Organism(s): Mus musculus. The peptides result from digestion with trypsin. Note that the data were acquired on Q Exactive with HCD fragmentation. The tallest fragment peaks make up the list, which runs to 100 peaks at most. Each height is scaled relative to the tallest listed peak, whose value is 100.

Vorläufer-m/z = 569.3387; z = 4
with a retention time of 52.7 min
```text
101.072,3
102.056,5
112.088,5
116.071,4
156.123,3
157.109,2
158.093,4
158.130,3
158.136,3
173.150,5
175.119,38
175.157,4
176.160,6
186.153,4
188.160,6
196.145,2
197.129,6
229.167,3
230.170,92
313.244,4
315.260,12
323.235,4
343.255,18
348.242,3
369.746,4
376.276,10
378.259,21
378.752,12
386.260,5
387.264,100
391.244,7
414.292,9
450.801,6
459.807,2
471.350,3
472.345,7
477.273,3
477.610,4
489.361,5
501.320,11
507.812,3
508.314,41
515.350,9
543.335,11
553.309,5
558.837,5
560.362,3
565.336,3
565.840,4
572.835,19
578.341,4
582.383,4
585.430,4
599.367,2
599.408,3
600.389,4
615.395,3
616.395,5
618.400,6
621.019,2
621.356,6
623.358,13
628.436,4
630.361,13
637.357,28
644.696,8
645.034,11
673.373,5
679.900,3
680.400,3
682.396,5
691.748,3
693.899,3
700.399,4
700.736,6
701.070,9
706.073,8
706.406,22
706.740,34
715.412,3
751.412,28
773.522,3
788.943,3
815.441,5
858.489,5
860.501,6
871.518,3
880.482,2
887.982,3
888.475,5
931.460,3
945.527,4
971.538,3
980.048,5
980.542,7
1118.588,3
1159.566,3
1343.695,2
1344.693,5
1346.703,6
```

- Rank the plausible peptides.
  [TMT6plex]-IAEK[TMT6plex]DEEIDQLK[TMT6plex]R
Reliability: near certain

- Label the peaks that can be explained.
  101.072	imm. Q
102.056	imm. E
112.088	imm. R-NH3
157.109	y1-H2O
158.093	y1-NH3
175.119	y1
230.170	whole tag
315.260	a1
323.235	y3^2
343.255	b1
378.752	y4-NH3^2
387.264	y4^2
414.292	b2
450.801	b4^2
471.350	internal-LK[TMT6plex]
501.320	y6^2
508.314	b5^2
515.350	y2-NH3
543.335	b3
565.840	y7^2
572.835	b6^2
599.408	internal-QLK[TMT6plex]
621.019	y11^3
621.356	y8-H2O^2
628.436	y3-NH3
630.361	y8^2
637.357	b7^2
644.696	y12^3
645.034	y12^3 M+1
673.373	internal-AEK[TMT6plex]D
693.899	b8^2
751.412	b9^2
773.522	y4
815.441	b10^2
871.518	y5-NH3

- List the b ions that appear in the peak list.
  b1, b2, b3, b4, b5, b6, b7, b8, b9 and b10.